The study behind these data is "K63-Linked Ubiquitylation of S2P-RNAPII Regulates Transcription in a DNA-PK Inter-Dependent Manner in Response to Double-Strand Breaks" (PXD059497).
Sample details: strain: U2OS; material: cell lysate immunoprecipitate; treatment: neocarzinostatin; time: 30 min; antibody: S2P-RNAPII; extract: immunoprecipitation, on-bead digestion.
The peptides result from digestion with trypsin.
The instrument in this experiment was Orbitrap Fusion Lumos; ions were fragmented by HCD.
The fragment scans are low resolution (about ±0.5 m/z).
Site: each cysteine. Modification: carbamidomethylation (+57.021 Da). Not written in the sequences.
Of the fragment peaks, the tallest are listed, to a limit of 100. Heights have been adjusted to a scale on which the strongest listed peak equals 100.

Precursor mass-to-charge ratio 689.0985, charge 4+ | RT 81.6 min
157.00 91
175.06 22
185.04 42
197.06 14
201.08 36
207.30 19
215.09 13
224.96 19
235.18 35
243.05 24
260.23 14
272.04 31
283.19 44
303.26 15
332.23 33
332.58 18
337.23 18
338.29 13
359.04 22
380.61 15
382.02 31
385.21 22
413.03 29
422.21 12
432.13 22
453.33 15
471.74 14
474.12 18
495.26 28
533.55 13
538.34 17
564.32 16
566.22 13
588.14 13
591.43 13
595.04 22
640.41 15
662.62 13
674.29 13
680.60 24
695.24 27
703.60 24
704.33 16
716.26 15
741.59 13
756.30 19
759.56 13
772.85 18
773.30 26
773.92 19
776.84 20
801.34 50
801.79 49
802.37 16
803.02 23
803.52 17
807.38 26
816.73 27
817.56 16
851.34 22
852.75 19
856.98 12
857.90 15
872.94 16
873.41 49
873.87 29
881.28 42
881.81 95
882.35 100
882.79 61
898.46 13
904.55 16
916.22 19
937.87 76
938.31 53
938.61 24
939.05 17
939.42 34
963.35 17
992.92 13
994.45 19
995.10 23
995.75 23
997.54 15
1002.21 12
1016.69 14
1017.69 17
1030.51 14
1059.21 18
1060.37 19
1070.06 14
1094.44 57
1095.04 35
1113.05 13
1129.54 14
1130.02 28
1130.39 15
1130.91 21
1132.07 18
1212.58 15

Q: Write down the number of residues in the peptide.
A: 23 residues.

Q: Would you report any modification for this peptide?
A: No modifications to list.

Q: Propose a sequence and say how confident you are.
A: ALFYAAEILCGLEDLHRENTVYR 0.99

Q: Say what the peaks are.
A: a_2 or y_1-18 (157.00), y_1 (175.06), b_2 (185.04), b_3 (332.23), b_4 (495.26), y_4 (538.34), b_5 (566.22), y_12(2+) (772.85), y_13(2+) (801.34), y_14(2+) (881.81), y_15(2+) (937.87), y_16(2+) (994.45), y_17(2+) (1059.21), y_18(2+) (1094.44), y_19(2+) (1130.02)

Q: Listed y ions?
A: y1, y4, y12, y13, y14, y15, y16, y17, y18 and y19.

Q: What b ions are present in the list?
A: b2, b3, b4 and b5.

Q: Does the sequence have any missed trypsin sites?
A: n = 1; after R17.

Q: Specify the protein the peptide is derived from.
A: G protein-coupled receptor kinase 5 (GRK5, P34947), residues 288 to 310.